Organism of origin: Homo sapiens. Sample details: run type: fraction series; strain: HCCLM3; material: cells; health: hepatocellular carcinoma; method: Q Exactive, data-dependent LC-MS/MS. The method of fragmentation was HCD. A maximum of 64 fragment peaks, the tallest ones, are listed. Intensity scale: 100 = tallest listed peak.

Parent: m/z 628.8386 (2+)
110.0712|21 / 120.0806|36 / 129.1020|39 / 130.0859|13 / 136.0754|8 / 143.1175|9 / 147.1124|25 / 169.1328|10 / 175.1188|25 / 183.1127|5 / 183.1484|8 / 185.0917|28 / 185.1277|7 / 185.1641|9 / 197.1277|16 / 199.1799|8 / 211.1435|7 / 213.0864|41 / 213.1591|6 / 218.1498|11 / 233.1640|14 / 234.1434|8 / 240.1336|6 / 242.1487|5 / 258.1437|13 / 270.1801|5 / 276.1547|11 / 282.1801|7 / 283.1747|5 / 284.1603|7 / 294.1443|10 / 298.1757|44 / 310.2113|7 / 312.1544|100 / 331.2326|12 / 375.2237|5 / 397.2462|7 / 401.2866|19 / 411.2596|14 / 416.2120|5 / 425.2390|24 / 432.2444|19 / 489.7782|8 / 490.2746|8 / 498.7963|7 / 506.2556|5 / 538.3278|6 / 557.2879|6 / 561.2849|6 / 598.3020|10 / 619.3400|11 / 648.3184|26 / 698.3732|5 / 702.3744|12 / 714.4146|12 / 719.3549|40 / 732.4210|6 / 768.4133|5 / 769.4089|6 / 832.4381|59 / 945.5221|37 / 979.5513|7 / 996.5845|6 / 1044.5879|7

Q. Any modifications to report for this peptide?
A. No, none to report.

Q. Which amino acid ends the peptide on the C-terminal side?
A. K, lysine.

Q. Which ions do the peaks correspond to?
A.
mz,ion
147.11,y1 +K
276.15,y2 +E
375.22,y3 +V
432.24,y4 +G
561.28,y5 +E
648.32,y6 +S
719.35,y7 +A
832.44,y8 +I
945.52,y9 +I
1044.59,y10 +V
213.09,b2 +DP
312.15,b3 +V
425.24,b4 +I
538.33,b5 +I
129.10,y1-H2O
130.09,y1-NH3
258.14,y2-H2O
294.14,b3-H2O
185.09,a2
284.16,a3
397.25,a4
169.13,int. PV-CO
185.13,int. IA
185.16,int. VI-CO
197.13,int. PV
213.16,int. VI
310.21,int. PVI

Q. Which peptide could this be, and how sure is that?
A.
1. DPVIIASEGVEK | firm, 99%

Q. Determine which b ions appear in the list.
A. b2, b3, b4 and b5.